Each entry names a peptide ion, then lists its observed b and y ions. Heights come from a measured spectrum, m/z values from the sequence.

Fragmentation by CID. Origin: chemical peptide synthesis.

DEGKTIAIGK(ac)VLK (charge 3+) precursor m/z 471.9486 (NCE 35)
- 147.113 (57) [y1]
- 215.600 (23) [b4^2]
- 245.077 (114) [b2]
- 260.197 (80) [y2]
- 293.700 (80) [y5^2]
- 302.098 (23) [b3]
- 322.666 (45) [b6^2]
- 350.242 (409) [y6^2]
- 358.185 (205) [b7^2]
- 359.265 (80) [y3]
- 385.760 (159) [y7^2]
- 414.727 (182) [b8^2]
- 430.193 (45) [b4]
- 442.302 (34) [y8^2]
- 443.237 (125) [b9^2]
- 528.290 (68) [b10^2]
- 529.371 (91) [y4]
- 531.241 (34) [b5]
- 556.874 (11) [y10^2]
- 577.824 (171) [b11^2]
- 585.384 (500) [y11^2]
- 586.392 (784) [y5]
- 634.366 (239) [b12^2]
- 644.325 (102) [b6]
- 649.906 (1000) [y12^2]
- 699.476 (227) [y6]
- 715.362 (454) [b7]
- 770.513 (68) [y7]
- 828.446 (57) [b8]

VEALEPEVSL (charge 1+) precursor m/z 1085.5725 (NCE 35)
- 413.239 (50) [b4]
- 542.282 (110) [b5]
- 544.298 (1000) [y5]
- 639.335 (90) [b6]
- 673.340 (70) [y6]
- 768.377 (130) [b7]
- 786.424 (40) [y7]
- 857.461 (50) [y8]
- 867.446 (990) [b8]
- 954.478 (340) [b9]

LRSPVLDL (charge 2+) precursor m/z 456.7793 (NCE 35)
- 132.102 (50) [y1]
- 247.129 (630) [y2]
- 270.192 (70) [b2]
- 277.176 (10) [b5^2]
- 333.719 (80) [b6^2]
- 357.224 (40) [b3]
- 360.213 (250) [y3]
- 391.232 (800) [b7^2]
- 400.237 (10) [y7^2]
- 553.346 (510) [b5]
- 556.334 (30) [y5]
- 643.366 (90) [y6]
- 666.430 (1000) [b6]
- 781.457 (590) [b7]
- 799.467 (10) [y7]

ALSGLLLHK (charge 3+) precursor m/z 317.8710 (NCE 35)
- 147.113 (40) [y1]
- 185.128 (520) [b2]
- 199.132 (20) [y3^2]
- 255.674 (40) [y4^2]
- 284.172 (40) [y2]
- 340.726 (100) [y6^2]
- 384.242 (1000) [y7^2]
- 397.256 (120) [y3]
- 403.250 (20) [b8^2]
- 440.784 (580) [y8^2]
- 510.340 (60) [y4]

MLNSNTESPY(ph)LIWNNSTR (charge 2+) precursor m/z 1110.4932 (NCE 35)
- 359.175 (20) [b3]
- 363.199 (10) [y3]
- 477.242 (60) [y4]
- 560.250 (40) [b5]
- 591.284 (250) [y5]
- 623.784 (20) [y9^2]
- 661.297 (20) [b6]
- 672.311 (30) [y10^2]
- 715.827 (20) [y11^2]
- 777.364 (980) [y6]
- 790.340 (80) [b7]
- 830.872 (40) [y13^2]
- 877.372 (100) [b8]
- 887.893 (50) [y14^2]
- 890.448 (310) [y7]
- 931.409 (60) [y15^2]
- 974.425 (30) [b9]
- 988.431 (110) [y16^2]
- 1003.532 (180) [y8]
- 1044.973 (90) [y17^2]
- 1217.454 (70) [b10]
- 1246.562 (40) [y9]
- 1330.538 (90) [b11]
- 1343.614 (1000) [y10]
- 1430.646 (880) [y11]
- 1443.623 (290) [b12]
- 1559.689 (70) [y12]
- 1629.702 (60) [b13]
- 1660.737 (150) [y13]
- 1743.745 (30) [b14]
- 1774.780 (30) [y14]
- 1857.788 (40) [b15]
- 1861.812 (30) [y15]
- 1944.820 (20) [b16]

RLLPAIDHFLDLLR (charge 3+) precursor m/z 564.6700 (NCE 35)
- 175.119 (60) [y1]
- 201.147 (30) [y3^2]
- 270.192 (20) [b2]
- 288.203 (80) [y2]
- 383.277 (100) [b3]
- 390.242 (10) [b7^2]
- 401.287 (470) [y3]
- 457.266 (660) [y7^2]
- 458.772 (1000) [b8^2]
- 480.329 (30) [b4]
- 514.780 (200) [y8^2]
- 516.314 (260) [y4]
- 532.306 (650) [b9^2]
- 551.366 (250) [b5]
- 588.848 (100) [b10^2]
- 629.398 (770) [y5]
- 646.362 (790) [b11^2]
- 655.367 (100) [y11^2]
- 664.450 (200) [b6]
- 702.904 (210) [b12^2]
- 711.909 (40) [y12^2]
- 759.446 (80) [b13^2]
- 768.451 (70) [y13^2]
- 776.466 (640) [y6]
- 779.477 (780) [b7]
- 913.525 (70) [y7]
- 916.536 (80) [b8]
- 1028.552 (40) [y8]

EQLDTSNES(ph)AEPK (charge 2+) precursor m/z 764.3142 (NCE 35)
- 244.166 (1000) [y2]
- 258.108 (220) [b2]
- 370.647 (70) [y6^2]
- 371.193 (130) [b3]
- 373.208 (230) [y3]
- 427.668 (20) [y7^2]
- 444.245 (130) [y4]
- 471.184 (90) [y8^2]
- 486.219 (140) [b4]
- 579.222 (90) [y10^2]
- 587.267 (310) [b5]
- 611.244 (420) [y5]
- 635.764 (460) [y11^2]
- 674.299 (90) [b6]
- 699.793 (160) [y12^2]
- 740.286 (180) [y6]
- 788.342 (30) [b7]
- 854.329 (450) [y7]
- 917.385 (60) [b8]
- 941.361 (980) [y8]
- 1042.409 (900) [y9]
- 1084.383 (30) [b9]
- 1155.420 (50) [b10]
- 1157.436 (640) [y10]
- 1270.520 (310) [y11]
- 1284.463 (360) [b11]
- 1381.516 (290) [b12]
- 1398.578 (30) [y12]

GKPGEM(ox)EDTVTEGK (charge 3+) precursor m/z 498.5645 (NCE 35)
- 186.124 (220) [b2]
- 204.134 (50) [y2]
- 267.150 (10) [y5^2]
- 308.642 (10) [b6^2]
- 317.674 (10) [y6^2]
- 333.177 (30) [y3]
- 373.163 (30) [b7^2]
- 430.676 (110) [b8^2]
- 434.225 (240) [y4]
- 439.709 (20) [y8^2]
- 469.241 (20) [b5]
- 481.200 (160) [b9^2]
- 513.226 (30) [y9^2]
- 530.734 (40) [b10^2]
- 533.293 (140) [y5]
- 577.748 (30) [y10^2]
- 581.258 (20) [b11^2]
- 606.258 (10) [y11^2]
- 616.276 (20) [b6]
- 634.341 (120) [y6]
- 645.780 (390) [b12^2]
- 654.785 (1000) [y12^2]
- 674.290 (40) [b13^2]
- 745.319 (20) [b7]
- 749.368 (40) [y7]
- 860.345 (20) [b8]
- 878.410 (20) [y8]

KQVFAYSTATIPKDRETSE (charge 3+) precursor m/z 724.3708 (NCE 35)
- 257.161 (10) [b2]
- 356.229 (40) [b3]
- 432.707 (10) [y7^2]
- 481.233 (280) [y8^2]
- 503.298 (30) [b4]
- 537.775 (30) [y9^2]
- 549.285 (30) [b10^2]
- 574.335 (40) [b5]
- 588.299 (40) [y10^2]
- 605.827 (20) [b11^2]
- 621.284 (70) [y5]
- 623.817 (40) [y11^2]
- 674.341 (30) [y12^2]
- 717.857 (40) [y13^2]
- 736.311 (50) [y6]
- 737.398 (50) [b6]
- 775.914 (30) [b14^2]
- 799.389 (180) [y14^2]
- 824.430 (20) [b7]
- 834.907 (220) [y15^2]
- 864.406 (30) [y7]
- 908.442 (540) [y16^2]
- 918.486 (20) [b16^2]
- 925.478 (20) [b8]
- 957.976 (790) [y17^2]
- 961.458 (780) [y8]
- 969.010 (20) [b17^2]
- 996.515 (30) [b9]
- 1012.526 (210) [b18^2]
- 1022.005 (1000) [y18^2]
- 1074.543 (40) [y9]
- 1097.563 (50) [b10]
- 1175.590 (50) [y10]
- 1210.647 (60) [b11]
- 1246.627 (20) [y11]
- 1435.794 (10) [b13]

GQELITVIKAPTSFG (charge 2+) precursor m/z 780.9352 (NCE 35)
- 310.140 (30) [y3]
- 315.130 (30) [b3]
- 410.732 (10) [y8^2]
- 411.187 (30) [y4]
- 428.214 (70) [b4]
- 508.240 (290) [y5]
- 541.298 (150) [b5]
- 579.277 (230) [y6]
- 626.369 (20) [b12^2]
- 642.346 (80) [b6]
- 669.885 (50) [b13^2]
- 688.395 (20) [y13^2]
- 707.372 (550) [y7]
- 741.414 (310) [b7]
- 743.419 (260) [b14^2]
- 752.424 (20) [y14^2]
- 820.456 (1000) [y8]
- 854.498 (220) [b8]
- 919.525 (200) [y9]
- 982.593 (60) [b9]
- 1020.572 (640) [y10]
- 1053.630 (380) [b10]
- 1133.656 (150) [y11]
- 1246.741 (30) [y12]
- 1251.731 (50) [b12]
- 1338.763 (30) [b13]
- 1375.783 (10) [y13]

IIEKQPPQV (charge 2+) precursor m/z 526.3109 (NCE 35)
- 227.175 (370) [b2]
- 343.198 (80) [y3]
- 356.218 (100) [b3]
- 403.742 (30) [b7^2]
- 413.227 (30) [y7^2]
- 440.250 (700) [y4]
- 467.771 (540) [b8^2]
- 469.769 (110) [y8^2]
- 484.313 (130) [b4]
- 568.309 (70) [y5]
- 612.372 (520) [b5]
- 696.404 (170) [y6]
- 709.424 (70) [b6]
- 806.477 (30) [b7]
- 825.446 (1000) [y7]
- 934.536 (30) [b8]
- 938.531 (20) [y8]

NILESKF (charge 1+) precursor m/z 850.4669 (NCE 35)
- 294.181 (200) [y2]
- 341.218 (780) [b3]
- 381.213 (670) [y3]
- 470.261 (870) [b4]
- 510.256 (360) [y4]
- 557.293 (1000) [b5]
- 623.340 (880) [y5]
- 685.388 (680) [b6]
- 736.424 (80) [y6]

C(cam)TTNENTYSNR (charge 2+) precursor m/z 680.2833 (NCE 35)
- 262.086 (230) [b2]
- 289.162 (160) [y2]
- 363.133 (100) [b3]
- 376.194 (850) [y3]
- 442.199 (30) [y7^2]
- 477.176 (80) [b4]
- 499.220 (40) [y8^2]
- 539.257 (600) [y4]
- 549.744 (100) [y9^2]
- 600.268 (50) [y10^2]
- 606.219 (490) [b5]
- 640.305 (480) [y5]
- 720.262 (100) [b6]
- 754.348 (1000) [y6]
- 821.309 (120) [b7]
- 883.390 (360) [y7]
- 984.373 (210) [b8]
- 997.433 (320) [y8]
- 1071.405 (40) [b9]
- 1098.481 (610) [y9]
- 1185.448 (70) [b10]

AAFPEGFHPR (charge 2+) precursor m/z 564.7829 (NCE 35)
- 175.119 (20) [y1]
- 272.172 (80) [y2]
- 290.150 (40) [b3]
- 371.685 (10) [y6^2]
- 387.203 (50) [b4]
- 409.231 (70) [y3]
- 420.212 (1000) [y7^2]
- 429.201 (20) [b8^2]
- 493.746 (690) [y8^2]
- 516.245 (20) [b5]
- 529.264 (60) [y9^2]
- 556.299 (270) [y4]
- 613.320 (120) [y5]
- 720.335 (40) [b7]
- 742.363 (60) [y6]
- 839.416 (510) [y7]
- 857.394 (100) [b8]
- 954.447 (20) [b9]
- 986.484 (20) [y8]